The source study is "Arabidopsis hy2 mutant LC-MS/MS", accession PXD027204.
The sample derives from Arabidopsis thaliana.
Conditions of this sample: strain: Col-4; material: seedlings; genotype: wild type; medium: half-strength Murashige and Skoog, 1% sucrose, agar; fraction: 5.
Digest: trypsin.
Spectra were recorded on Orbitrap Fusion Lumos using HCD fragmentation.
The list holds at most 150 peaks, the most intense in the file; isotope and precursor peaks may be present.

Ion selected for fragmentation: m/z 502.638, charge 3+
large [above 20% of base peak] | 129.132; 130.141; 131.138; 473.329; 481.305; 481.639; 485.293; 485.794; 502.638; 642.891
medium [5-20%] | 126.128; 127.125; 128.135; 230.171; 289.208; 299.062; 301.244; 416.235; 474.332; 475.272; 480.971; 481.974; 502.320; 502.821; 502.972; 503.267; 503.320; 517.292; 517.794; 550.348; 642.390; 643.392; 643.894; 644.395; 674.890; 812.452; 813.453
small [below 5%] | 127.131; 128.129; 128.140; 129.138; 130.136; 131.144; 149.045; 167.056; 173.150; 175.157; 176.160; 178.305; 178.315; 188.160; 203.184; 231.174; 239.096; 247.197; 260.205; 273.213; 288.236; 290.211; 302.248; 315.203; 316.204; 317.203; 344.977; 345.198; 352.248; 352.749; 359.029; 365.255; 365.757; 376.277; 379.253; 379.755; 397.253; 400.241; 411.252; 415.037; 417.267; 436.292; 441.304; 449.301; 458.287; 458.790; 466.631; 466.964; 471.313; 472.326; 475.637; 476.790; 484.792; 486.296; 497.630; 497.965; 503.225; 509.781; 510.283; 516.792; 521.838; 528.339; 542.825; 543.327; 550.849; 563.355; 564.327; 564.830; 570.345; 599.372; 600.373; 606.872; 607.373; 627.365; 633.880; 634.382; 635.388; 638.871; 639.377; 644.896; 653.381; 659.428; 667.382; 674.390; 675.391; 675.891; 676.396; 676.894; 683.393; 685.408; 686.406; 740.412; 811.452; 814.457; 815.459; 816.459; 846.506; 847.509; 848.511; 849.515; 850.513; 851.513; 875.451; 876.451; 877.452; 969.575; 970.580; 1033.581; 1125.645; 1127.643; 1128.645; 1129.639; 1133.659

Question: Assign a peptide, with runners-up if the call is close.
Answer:
- [+229.1629]-SM[+15.9949]K[+229.1629]PDPK[+229.1629] | probable

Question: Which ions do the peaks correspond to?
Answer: precursor-CH4SO+++ 481.305, y2+ 473.329, precursor-CH4SO+++ 13C 481.639, reporter 129.132, reporter 130.141, reporter 131.138, precursor+++ 502.638, reporter 126.128, b5++ 517.292, precursor+++ 13C 502.972, reporter 128.135, whole tag 230.171, reporter 127.125, precursor-CH4SO+++ 13C2 481.974, y2+ 13C 474.332, b5++ 13C 517.794, a1+ 289.208, y4+ 685.408, b5-CH4SO+ 969.575, y1+ 376.277, b1+ 317.203, reporter 129.138, reporter 130.136, y5++ 521.838, whole tag 13C 231.174, reporter 127.131, b3++ 411.252, y3-H2O+ 570.345, b2-CH4SO+ 400.241, y4+ 13C 686.406, reporter 128.140, b5-CH4SO+ 13C 970.580, reporter 131.144, a1+ 13C 290.211, reporter 128.129, b5+ 1033.581

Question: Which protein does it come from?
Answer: 2-Cys peroxiredoxin BAS1, chloroplastic (BAS1, Q96291), residues 251 to 257; the same sequence is also encoded elsewhere (other genes: 4).

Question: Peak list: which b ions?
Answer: b1, b3 and b5.

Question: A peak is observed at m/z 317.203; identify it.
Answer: The identity of the m/z 317.203 peak is b1+: the first residue (S), charge 1+.

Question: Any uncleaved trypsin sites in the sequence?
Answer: Count: 0.